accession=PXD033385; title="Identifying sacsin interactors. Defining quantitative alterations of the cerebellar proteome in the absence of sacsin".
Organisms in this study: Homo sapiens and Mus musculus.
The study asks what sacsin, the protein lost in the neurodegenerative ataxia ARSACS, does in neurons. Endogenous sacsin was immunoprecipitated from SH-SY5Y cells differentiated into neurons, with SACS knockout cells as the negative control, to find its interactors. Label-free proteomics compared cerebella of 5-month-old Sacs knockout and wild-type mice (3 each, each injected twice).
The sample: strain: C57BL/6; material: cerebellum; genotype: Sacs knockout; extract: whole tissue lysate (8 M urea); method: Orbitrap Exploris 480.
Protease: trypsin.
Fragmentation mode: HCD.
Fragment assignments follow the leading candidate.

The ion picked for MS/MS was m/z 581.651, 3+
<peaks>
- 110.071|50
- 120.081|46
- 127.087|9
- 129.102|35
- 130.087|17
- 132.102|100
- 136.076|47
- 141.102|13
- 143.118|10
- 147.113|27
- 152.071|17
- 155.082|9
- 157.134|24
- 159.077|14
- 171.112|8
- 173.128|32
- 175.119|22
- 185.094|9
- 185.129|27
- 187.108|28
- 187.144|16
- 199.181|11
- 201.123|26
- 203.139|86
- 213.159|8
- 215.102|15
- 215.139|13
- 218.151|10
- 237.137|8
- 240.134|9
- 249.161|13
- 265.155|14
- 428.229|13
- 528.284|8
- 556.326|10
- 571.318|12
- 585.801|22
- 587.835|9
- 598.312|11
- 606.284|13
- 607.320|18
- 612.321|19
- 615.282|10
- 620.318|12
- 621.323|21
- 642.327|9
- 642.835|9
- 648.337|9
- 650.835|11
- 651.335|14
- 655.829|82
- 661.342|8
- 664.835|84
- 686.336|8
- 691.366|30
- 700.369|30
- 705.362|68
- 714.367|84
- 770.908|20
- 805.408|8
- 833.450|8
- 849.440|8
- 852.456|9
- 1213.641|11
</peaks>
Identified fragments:
132.10 → y1
203.14 → y2
215.10 → b2
428.23 → b4
556.33 → b5
528.28 → b10²⁺
585.80 → b11²⁺
621.32 → b12²⁺
664.84 → b13²⁺
714.37 → b14²⁺
770.91 → b15²⁺
185.13 → y2-H2O
612.32 → b12-H2O²⁺
655.83 → b13-H2O²⁺
705.36 → b14-H2O²⁺
187.11 → a2
159.08 → int AS
213.16 → int VI
120.08 → F immonium
Proposed peptide: DVGRKPPTFGDASVIAL
Assignment confidence: high
Also possible: -
Intensity explained: 52% | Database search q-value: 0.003 | Protein: ATP synthase F(1) complex subunit gamma, mitochondrial (Atp5f1c, Q91VR2) | Measured neutral mass: 1741.931 Da | Termini: one end was not made by the enzyme